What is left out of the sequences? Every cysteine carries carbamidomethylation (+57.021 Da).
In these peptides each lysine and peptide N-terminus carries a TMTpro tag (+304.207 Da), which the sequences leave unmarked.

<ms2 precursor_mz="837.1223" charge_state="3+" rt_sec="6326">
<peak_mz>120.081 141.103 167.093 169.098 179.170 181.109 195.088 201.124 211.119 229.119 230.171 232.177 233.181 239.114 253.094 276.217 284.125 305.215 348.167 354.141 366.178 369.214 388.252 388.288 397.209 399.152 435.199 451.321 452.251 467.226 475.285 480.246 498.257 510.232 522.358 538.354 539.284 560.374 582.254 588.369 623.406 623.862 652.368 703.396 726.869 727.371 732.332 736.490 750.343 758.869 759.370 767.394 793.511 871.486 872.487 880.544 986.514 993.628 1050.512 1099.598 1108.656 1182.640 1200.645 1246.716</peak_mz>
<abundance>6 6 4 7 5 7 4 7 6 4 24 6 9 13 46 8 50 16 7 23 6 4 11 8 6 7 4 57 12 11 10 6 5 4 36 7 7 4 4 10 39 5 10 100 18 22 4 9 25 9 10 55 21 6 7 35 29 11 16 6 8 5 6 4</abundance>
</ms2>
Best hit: M[Oxidation]SLDPADLTHDISGLTAK, confident
PTMs: oxidation on M1; Formula: C96[13C]14H183N23[15N]4O36S; Monoisotopic mass: 2508.3391 Da; Share of listed intensity explained: 68%; From protein: Neudesin (Nenf, Q6IUR5); Protein positions: 102-119; Protein's organism: Rattus norvegicus; Neutral mass: 2508.345 Da
Peak assignments: 451.321 (y1) | 522.358 (y2) | 623.406 (y3) | 736.490 (y4) | 793.511 (y5) | 880.544 (y6) | 993.628 (y7) | 1108.656 (y8) | 452.251 (b1) | 539.284 (b2) | 652.368 (b3) | 767.394 (b4) | 1050.512 (b7) | 758.869 (b11++) | 388.252 (y5-H2O++) | 475.285 (b2-CH4SO) | 588.369 (b3-CH4SO) | 703.396 (b4-CH4SO) | 871.486 (b6-CH4SO) | 986.514 (b7-CH4SO) | 1099.598 (b8-CH4SO) | 1200.645 (b9-CH4SO) | 284.125 (int DPA) | 354.141 (int THD) | 366.178 (int HDI) | 397.209 (int LDPA) | 399.152 (int DPAD) | 467.226 (int DLTH) | 498.257 (int PADLT) | 305.215 (whole tag) | 759.370 (b11++ isotope)

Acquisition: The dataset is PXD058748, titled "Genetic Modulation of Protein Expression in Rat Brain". Sample from Rattus norvegicus. Digestion enzyme: trypsin. Instrument: Orbitrap Fusion; fragmentation: HCD.